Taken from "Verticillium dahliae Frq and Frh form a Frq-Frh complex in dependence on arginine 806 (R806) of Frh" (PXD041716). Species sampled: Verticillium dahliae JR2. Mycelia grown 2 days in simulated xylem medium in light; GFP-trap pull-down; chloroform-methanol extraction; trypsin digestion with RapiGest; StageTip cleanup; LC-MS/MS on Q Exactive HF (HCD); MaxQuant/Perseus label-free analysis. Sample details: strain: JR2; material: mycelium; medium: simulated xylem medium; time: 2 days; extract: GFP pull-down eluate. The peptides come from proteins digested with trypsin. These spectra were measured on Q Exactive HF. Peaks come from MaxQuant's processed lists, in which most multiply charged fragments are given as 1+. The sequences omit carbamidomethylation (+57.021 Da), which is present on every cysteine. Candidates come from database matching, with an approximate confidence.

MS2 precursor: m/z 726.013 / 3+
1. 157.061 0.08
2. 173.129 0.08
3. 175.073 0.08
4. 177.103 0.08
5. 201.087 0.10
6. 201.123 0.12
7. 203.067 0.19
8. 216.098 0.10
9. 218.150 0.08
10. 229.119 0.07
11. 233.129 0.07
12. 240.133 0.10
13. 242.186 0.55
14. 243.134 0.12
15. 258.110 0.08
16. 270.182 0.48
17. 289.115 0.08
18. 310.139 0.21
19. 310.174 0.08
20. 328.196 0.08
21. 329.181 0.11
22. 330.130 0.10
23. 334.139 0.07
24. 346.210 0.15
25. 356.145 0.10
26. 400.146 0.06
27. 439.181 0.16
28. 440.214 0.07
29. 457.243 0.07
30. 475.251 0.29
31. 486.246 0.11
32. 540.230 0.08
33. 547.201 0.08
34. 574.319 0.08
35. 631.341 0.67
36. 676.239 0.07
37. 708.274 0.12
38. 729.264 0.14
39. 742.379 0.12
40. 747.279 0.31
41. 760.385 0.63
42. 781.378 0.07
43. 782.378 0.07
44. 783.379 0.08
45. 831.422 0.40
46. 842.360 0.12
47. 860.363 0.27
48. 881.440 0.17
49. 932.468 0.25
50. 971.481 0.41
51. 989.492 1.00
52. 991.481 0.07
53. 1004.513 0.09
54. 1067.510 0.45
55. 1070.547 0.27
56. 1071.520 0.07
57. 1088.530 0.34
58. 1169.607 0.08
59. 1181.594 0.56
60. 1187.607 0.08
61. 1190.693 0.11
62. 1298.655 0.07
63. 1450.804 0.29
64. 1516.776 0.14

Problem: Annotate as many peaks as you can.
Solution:
218.150 → y2 +AK
346.210 → y3 +Q
475.251 → y4 +E
574.319 → y5 +V
631.341 → y6 +G
760.385 → y7 +E
831.422 → y8 +A
932.468 → y9 +T
989.492 → y10 +G
203.067 → b2 +SD
547.201 → b5 +SQE
676.239 → b6 +E
747.279 → b7 +A
860.363 → b8 +I
201.123 → y2-17
328.196 → y3-18
329.181 → y3-17
457.243 → y4-18
742.379 → y7-18
971.481 → y10-18
486.246 → y10-18^2
1070.547 → y11-18
1169.607 → y12-18
1298.655 → y13-18
400.146 → b4-18
729.264 → b7-18
842.360 → b8-18
175.073 → a2
201.087 → int EA
216.098 → int SQ
229.119 → int EV
243.134 → int IE
258.110 → int QE
330.130 → int EEA

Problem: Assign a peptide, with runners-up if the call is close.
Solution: {"SDSQEEAIEVVGTAEGVEQAK": "99%"}

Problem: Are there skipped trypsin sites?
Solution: It has none.